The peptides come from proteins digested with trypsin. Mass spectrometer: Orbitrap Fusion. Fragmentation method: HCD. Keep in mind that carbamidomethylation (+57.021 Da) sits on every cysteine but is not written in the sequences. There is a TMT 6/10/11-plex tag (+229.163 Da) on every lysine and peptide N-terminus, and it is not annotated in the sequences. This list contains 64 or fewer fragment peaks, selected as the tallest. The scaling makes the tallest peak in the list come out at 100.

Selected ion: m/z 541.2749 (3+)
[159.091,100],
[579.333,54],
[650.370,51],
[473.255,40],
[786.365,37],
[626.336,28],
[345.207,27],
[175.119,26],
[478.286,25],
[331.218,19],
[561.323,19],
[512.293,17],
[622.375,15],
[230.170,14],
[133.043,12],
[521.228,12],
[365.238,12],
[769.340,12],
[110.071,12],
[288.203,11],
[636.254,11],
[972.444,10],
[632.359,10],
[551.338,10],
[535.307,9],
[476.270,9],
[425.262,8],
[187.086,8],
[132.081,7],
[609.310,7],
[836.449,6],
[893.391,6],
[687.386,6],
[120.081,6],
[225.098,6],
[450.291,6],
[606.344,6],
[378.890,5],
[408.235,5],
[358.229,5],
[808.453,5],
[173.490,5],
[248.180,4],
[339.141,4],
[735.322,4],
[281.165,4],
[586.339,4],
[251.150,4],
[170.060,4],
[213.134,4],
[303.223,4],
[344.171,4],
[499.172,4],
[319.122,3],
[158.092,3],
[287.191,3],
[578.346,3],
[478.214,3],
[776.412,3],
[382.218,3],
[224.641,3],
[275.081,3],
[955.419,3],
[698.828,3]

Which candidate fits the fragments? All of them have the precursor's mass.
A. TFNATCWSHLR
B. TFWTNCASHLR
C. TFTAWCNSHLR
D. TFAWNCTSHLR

C: TFTAWCNSHLR.

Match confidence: firm
Interpreted peaks:
ion	m/z
W immonium	159.091
b3	579.333
b4	650.370
y6	786.365
y5	626.336
y1	175.119
b2	478.286
b1	331.218
b3-H2O	561.323
y4	512.293
a4	622.375
cleaved tag	230.170
C(cam) immonium	133.043
y6-NH3	769.340
H immonium	110.071
y2	288.203
y7	972.444
b4-H2O	632.359
a3	551.338
y3	425.262
y5-NH3	609.310
b5	836.449
F immonium	120.081
internal SH	225.098
a2	450.291
y3-NH3	408.235
a5	808.453
internal NSH	339.141
internal HL	251.150
y3^2	213.134
a1	303.223
internal CNSH	499.172
y1-NH3	158.092
y7-NH3^2	478.214
internal CN	275.081
y7-NH3	955.419